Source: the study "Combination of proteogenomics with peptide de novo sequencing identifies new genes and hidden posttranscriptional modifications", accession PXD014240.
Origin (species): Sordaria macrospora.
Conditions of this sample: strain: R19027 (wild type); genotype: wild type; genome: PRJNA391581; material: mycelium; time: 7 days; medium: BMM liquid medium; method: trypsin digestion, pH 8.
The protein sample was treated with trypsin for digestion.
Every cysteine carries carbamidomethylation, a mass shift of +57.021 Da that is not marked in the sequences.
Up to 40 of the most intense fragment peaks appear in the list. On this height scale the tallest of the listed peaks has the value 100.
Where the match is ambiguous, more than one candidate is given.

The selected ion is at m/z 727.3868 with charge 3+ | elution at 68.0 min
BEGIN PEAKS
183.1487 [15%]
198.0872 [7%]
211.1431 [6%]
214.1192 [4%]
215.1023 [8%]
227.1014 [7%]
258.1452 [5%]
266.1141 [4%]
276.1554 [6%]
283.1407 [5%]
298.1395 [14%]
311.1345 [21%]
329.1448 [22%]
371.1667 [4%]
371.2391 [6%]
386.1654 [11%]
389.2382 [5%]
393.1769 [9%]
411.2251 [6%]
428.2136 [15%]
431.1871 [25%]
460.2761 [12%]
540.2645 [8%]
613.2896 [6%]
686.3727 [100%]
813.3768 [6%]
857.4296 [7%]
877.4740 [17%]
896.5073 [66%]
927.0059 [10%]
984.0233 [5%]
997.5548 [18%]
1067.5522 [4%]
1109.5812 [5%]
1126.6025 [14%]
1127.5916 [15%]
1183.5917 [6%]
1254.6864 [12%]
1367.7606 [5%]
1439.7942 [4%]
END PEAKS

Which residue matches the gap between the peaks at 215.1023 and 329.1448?
The match is asparagine (N): gap 114.0425, residue mass 114.0429.

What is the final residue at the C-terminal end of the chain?
Residue: lysine (K).

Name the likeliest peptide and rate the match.
(ac)-ATNVNAEALKETPIPEALEK 99%

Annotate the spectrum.
183.1487 (internal PI-CO), 211.1431 (internal PI), 214.1192 (internal NV), 215.1023 (b2), 227.1014 (internal PE), 258.1452 (y2-H2O), 276.1554 (y2), 298.1395 (internal PEA), 311.1345 (b3-H2O), 329.1448 (b3), 386.1654 (internal NAEA), 389.2382 (y3), 411.2251 (internal IPEA), 428.2136 (b4), 460.2761 (y4), 540.2645 (internal PEALE), 613.2896 (b6), 686.3727 (y6), 813.3768 (b8), 896.5073 (y8), 997.5548 (y9), 1109.5812 (y10-NH3), 1126.6025 (y10), 1183.5917 (b11), 1254.6864 (y11)

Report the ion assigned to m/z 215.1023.
That's b2 at m/z 215.1023, in other words the first 2 residues (AT), charge 1+.

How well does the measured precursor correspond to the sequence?
m/z calculated: 727.3864. Resulting error: +0.6 ppm.

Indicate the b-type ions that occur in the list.
b2, b3, b4, b6, b8 and b11.

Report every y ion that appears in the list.
y2, y3, y4, y6, y8, y9, y10 and y11.